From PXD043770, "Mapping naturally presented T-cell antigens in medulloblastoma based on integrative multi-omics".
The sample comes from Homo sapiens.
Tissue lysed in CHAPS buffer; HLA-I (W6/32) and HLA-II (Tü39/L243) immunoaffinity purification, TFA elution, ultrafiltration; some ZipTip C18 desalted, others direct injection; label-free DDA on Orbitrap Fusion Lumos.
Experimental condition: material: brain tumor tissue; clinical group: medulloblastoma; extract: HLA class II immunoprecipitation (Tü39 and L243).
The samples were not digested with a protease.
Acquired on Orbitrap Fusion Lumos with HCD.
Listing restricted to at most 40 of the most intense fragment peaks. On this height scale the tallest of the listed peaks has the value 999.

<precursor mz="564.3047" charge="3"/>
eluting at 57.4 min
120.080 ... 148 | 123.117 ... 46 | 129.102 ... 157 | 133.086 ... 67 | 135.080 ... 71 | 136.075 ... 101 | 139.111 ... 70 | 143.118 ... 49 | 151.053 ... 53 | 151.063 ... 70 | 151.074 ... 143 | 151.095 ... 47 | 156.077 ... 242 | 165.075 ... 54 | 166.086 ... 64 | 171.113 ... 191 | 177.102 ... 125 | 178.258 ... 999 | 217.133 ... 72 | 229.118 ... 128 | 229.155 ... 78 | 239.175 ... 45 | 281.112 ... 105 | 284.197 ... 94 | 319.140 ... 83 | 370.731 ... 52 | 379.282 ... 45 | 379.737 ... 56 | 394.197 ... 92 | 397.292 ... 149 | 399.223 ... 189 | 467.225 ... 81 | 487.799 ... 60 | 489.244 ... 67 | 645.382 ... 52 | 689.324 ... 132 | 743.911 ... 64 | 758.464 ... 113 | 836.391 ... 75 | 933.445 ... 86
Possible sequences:
  GFGVRKLPFAEGLYH | secure, 99%
Molecular formula: C81H119N21O19
Mass error: -4.0 ppm
Explained intensity: 32%
Cleavages seen: 8 of 14
Protein's organism: Homo sapiens
Observed mass: 1689.892 Da
Annotation:
- 120.080: immonium F
- 136.075: immonium Y
- 156.077: y1
- 177.102: a2
- 319.140: y2
- 370.731: b7-H2O++
- 379.737: b7++
- 467.225: y8++
- 489.244: y4
- 645.382: b6
- 689.324: y6
- 743.911: y13++
- 758.464: b7
- 836.391: y7
- 933.445: y8